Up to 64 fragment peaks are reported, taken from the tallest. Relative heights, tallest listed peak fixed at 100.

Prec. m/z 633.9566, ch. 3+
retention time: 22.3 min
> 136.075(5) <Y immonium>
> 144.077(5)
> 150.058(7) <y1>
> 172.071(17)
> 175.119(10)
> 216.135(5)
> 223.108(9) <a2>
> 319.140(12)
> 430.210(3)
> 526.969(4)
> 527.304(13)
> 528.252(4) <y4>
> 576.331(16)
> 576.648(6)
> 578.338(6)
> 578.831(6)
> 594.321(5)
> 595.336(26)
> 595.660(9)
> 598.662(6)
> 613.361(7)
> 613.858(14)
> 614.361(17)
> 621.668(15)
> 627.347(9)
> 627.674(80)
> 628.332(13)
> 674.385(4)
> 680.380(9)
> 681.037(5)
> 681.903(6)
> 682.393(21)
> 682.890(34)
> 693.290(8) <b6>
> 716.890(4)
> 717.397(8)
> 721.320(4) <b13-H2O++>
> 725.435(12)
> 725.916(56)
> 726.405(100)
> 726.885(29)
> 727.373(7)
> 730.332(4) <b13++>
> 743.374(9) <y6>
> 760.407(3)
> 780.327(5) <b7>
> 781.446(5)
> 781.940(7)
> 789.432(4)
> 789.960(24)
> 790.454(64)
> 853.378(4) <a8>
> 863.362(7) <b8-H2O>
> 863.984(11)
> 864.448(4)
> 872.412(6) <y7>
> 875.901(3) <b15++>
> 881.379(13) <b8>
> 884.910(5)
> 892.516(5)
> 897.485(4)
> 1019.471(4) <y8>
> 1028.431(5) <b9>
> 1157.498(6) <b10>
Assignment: SYNRGDSTFESKSYKM
Chance of being right: 0.90
Competing matches: -
Elemental formula: C81H122N22O29S | Theoretical neutral mass: 1898.8469 Da | Matched intensity: 12% | Cleavages seen: 8 of 15 | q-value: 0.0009 | Protein match: Fibrinogen alpha chain (FGA, P02671) | Measured neutral mass: 1898.848 Da

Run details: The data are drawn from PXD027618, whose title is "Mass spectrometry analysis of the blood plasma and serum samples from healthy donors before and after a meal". Organism(s): Homo sapiens. Conditions of this sample: material: blood serum; clinical group: healthy; extract: endogenous peptides (below 10 kDa ultrafiltrate, C18 desalted). Protease digestion: not performed. The mass spectrometer was Q Exactive HF.